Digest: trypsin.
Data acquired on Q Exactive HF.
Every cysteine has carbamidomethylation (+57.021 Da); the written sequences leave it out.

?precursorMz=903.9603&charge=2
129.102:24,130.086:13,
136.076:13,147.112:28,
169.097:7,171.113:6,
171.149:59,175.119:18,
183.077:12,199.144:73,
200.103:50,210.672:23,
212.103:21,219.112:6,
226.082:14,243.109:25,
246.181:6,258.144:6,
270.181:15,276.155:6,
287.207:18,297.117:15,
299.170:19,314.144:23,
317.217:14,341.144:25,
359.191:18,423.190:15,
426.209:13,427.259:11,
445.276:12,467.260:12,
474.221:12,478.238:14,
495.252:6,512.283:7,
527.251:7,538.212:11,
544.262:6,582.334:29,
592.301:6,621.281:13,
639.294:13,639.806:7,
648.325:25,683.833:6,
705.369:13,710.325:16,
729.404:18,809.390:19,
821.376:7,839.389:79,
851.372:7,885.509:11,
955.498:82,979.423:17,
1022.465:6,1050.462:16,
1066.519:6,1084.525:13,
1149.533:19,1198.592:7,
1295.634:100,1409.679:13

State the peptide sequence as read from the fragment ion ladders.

The neutral mass calculated from the precursor m/z 903.9603 and charge 2+ is 1805.906 Da.

Beginning at water plus a proton (19.018), read the y ions from the C-terminus:
y1 147.112: +128.094 = K
y2 246.181: +99.069 = V
y3 317.217: +71.036 = A
y4 445.276: +128.059 = Q
y5 582.334: +137.058 = H
y6 729.404: +147.070 = F
y8 955.498: +226.094 = maybe E + P; order not shown
y10 1198.592: +243.094 = maybe D + Q, or E + N, or G + W; order not shown
y11 1295.634: +97.042 = P
y12 1409.679: +114.045 = N
Intact peptide (MH+) less the final y ion: 397.23 = an unassigned stretch

Here is the b series, read from the N-terminus and starting from a proton (1.007):
b2 199.144: +198.137 = perhaps V + V
b3 270.181: +71.037 = A
b5 512.283: +242.102 = maybe N + Q; order not shown

Between the cleavages of b 270.181 and y 1409.679, by the precursor mass: 128.06 = Q

The steps fix [gap 198.137]AQNP[gap 243.094][gap 226.094]FHQAVK, where a mass stands for residues that they leave open.

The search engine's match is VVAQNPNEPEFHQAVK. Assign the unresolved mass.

VV accounts for the 198.137 gap (calc. 198.137).
NE accounts for the 243.094 gap (calc. 243.086).
PE accounts for the 226.094 gap (calc. 226.095).
Total: 1805.906 Da calculated, 1805.906 Da from the precursor.

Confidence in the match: confident
Interpreted peaks:
1295.63 → y11
955.50 → y8
199.14 → b2
171.15 → a2
200.10 → AQ internal
582.33 → y5
147.11 → y1
243.11 → QN internal
648.33 → y11^2
341.14 → PNE internal
129.10 → y1-18
314.14 → AQN internal
212.10 → NP internal
299.17 → VAQ internal
729.40 → y6
710.33 → PEFHQA internal
270.18 → b3
317.22 → y3
130.09 → y1-17
1409.68 → y12
705.37 → b7-18
445.28 → y4
1198.59 → y10
639.81 → y11-17^2
512.28 → b5
495.25 → b5-17
171.11 → VA internal
246.18 → y2